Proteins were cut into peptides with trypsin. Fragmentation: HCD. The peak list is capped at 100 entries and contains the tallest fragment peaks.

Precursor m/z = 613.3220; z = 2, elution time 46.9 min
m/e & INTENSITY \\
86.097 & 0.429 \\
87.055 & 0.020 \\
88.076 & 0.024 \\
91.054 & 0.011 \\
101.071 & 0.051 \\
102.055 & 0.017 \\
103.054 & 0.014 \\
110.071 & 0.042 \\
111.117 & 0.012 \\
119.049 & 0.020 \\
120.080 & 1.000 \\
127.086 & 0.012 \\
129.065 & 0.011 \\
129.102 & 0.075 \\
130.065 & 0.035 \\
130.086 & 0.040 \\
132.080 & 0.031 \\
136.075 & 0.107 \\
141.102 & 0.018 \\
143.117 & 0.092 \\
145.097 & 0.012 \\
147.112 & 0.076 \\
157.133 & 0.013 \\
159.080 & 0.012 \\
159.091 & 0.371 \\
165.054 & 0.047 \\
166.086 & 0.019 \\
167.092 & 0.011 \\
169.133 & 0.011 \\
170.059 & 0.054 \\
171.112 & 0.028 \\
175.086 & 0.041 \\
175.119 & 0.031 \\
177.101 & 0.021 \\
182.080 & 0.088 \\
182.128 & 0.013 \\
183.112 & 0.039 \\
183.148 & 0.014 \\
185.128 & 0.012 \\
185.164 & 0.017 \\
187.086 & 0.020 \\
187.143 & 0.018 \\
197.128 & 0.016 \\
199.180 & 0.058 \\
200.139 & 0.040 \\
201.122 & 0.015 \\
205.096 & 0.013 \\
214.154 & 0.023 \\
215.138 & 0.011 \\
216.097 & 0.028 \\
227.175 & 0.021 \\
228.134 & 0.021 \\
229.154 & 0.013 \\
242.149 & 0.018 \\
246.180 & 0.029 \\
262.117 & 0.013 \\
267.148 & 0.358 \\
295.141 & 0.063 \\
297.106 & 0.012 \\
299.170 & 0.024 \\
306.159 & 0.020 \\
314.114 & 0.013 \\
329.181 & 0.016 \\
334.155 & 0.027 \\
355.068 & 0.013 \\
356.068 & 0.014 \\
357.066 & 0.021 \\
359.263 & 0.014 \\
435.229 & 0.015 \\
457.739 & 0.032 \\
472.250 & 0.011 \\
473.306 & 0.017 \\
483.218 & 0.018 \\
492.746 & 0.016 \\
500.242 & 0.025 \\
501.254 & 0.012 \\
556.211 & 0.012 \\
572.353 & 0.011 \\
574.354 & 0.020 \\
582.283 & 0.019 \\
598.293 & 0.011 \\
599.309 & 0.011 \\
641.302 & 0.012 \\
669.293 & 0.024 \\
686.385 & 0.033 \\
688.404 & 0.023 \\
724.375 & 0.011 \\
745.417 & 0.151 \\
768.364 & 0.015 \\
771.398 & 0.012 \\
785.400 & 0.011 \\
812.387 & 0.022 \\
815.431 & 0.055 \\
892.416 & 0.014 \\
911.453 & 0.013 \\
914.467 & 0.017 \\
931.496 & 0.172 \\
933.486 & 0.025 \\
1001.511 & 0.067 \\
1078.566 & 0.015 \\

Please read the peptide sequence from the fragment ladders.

Charge 2+ and m/z 613.3220 put the neutral mass of the precursor at 1224.629 Da.

y series (read from the C-terminus; start 19.018, water plus a proton):
y1 147.112: +128.094 = K
y2 246.180: +99.068 = V
y3 359.263: +113.083 = L/I
y4 473.306: +114.043 = N
y5 574.354: +101.048 = T
y7 745.417: +171.063 = a gap that may be G + N (this step gives no order)
y8 931.496: +186.079 = W
y9 1078.566: +147.070 = F
MH+ minus the last y ion: 147.07 = F

What the steps support is FFW[gap 171.063]TNLVK; they leave the rest open. L is written for L/I.

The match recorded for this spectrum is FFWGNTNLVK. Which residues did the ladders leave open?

- GN: calculated 171.064, observed 171.063
Whole peptide: calculated 1224.629 Da, measured 1224.629.

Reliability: confident, 99%
Annotation: imm. L/I at 86.097, imm. N at 87.055, imm. F at 120.080, y1-H2O+ at 129.102, y1-NH3+ at 130.086, y1+ at 147.112, imm. W at 159.091, NL-CO internal at 200.139, NT internal at 216.097, NL internal at 228.134, y2-NH3+ at 229.154, y2+ at 246.180, a2+ at 267.148, b2+ at 295.141, FW-CO internal at 306.159, TNL internal at 329.181, FW internal at 334.155, y3+ at 359.263, y8-NH3++ at 457.739, y4+ at 473.306, y5+ at 574.354, y7+ at 745.417, y8-NH3+ at 914.467, y8+ at 931.496, y9+ at 1078.566